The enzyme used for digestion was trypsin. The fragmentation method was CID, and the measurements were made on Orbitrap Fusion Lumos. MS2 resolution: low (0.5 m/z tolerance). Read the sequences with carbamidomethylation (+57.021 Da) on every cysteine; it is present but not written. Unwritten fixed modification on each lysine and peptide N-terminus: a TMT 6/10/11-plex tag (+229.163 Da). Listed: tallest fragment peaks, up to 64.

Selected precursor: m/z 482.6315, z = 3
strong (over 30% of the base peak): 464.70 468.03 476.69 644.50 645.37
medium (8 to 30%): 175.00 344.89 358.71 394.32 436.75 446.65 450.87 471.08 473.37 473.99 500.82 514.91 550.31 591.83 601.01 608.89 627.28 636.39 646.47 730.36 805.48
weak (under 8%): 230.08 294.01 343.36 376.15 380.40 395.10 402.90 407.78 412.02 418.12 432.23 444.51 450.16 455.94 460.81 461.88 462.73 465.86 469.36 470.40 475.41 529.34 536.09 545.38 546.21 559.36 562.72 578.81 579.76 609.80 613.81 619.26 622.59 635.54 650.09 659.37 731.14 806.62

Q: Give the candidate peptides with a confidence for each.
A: {"KEAIQATAR": "99%"}

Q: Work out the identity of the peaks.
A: 175.00 -> y1+, 418.12 -> y4+, 546.21 -> y5+, 659.37 -> y6+, 730.36 -> y7+, 358.71 -> b2++, 394.32 -> b3++, 450.87 -> b4++, 514.91 -> b5++, 550.31 -> b6++, 601.01 -> b7++, 636.39 -> b8++, 591.83 -> b7-H2O++, 476.69 -> precursor-H2O+++

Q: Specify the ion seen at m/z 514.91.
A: Ion b5++ is the peak at m/z 514.91: the first 5 residues (KEAIQ), charge 2+.

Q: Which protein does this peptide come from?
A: Aspartyl aminopeptidase (Dnpep, A6JW17), residues 16 to 24.

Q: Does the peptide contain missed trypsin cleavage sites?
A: Uncut after K1; total 1.